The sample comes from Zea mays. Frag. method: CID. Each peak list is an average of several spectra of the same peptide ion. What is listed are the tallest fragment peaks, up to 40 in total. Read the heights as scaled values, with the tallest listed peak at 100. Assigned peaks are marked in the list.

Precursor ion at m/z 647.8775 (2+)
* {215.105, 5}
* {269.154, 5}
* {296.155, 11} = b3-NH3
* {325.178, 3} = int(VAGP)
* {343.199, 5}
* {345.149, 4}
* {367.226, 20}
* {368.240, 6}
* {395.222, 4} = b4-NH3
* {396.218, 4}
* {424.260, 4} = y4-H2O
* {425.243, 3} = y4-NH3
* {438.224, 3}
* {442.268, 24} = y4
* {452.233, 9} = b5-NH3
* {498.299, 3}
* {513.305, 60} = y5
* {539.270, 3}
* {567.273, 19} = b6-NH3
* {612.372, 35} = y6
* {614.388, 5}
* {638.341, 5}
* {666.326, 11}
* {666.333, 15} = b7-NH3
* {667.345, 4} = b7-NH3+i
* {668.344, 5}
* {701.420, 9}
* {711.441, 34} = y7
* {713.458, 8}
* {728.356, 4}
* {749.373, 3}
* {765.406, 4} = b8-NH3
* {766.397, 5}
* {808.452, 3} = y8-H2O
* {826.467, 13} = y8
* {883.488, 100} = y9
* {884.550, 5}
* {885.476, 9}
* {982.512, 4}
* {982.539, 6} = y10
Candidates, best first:
  QLAVGDVVAGPLR: 0.99
Calculated mass: 1293.7405 Da | Order not fixed by the main ion series: Q1-A3, G10-R13